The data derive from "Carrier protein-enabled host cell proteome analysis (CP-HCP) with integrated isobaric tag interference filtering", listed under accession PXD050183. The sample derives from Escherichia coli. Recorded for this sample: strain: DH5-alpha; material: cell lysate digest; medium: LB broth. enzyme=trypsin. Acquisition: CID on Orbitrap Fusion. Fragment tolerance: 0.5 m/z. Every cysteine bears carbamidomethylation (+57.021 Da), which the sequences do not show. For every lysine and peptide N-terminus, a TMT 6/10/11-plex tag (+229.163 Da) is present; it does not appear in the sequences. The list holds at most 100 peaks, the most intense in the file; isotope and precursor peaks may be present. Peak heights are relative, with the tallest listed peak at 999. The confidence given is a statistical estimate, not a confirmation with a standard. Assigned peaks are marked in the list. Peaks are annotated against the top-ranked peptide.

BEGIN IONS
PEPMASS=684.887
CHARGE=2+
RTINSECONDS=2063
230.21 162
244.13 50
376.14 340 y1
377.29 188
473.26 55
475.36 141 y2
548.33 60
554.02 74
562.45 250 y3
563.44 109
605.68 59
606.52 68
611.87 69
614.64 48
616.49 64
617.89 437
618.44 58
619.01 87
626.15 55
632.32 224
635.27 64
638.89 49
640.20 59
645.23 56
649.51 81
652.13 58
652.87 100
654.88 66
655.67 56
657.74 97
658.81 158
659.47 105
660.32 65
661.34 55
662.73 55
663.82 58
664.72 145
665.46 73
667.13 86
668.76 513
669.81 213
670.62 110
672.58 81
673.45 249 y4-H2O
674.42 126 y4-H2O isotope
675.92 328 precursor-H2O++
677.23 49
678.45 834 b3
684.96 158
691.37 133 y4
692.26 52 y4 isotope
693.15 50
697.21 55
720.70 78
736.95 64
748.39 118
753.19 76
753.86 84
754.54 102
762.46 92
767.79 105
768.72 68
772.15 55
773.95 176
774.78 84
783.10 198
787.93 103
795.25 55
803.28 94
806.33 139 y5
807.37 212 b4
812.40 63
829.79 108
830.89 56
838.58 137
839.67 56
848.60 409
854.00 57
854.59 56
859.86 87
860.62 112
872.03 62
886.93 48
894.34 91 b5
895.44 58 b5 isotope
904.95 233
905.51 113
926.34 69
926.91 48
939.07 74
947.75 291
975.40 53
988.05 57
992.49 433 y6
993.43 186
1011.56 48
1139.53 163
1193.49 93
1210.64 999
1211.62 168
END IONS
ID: FWDESVK (prob. 99%)
Matched intensity: 25%; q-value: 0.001; Order not shown by the fragments: none